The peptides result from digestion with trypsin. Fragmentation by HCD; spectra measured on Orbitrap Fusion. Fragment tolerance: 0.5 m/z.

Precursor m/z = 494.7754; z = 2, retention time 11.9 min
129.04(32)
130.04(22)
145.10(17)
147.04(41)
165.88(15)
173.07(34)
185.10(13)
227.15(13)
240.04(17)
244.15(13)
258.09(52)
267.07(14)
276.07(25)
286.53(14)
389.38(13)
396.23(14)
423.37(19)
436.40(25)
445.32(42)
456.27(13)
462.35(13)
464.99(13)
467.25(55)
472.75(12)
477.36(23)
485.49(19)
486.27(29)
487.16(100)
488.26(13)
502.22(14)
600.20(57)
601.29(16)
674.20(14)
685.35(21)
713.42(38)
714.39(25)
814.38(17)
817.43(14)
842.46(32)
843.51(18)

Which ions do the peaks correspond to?
ion	m/z
a1 or y1-H2O	129.04
y1	147.04
b2-NH3	227.15
b2	244.15
y2-H2O	258.09
y2	276.07
b4	487.16
b4 isotope	488.26
y4	502.22
b5	600.20
b5 isotope	601.29
a6	685.35
b6	713.42
y7-H2O or a7	814.38
b7	842.46
b7 isotope	843.51

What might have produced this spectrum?
RSQDILEK
Est. probability: 0.85
Close rivals: KAERDLEK [0.10]

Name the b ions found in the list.
b2, b4, b5, b6 and b7.

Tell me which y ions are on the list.
y1, y2 and y4.

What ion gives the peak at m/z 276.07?
m/z 276.07 is y2: the last 2 residues (EK), charge 1+.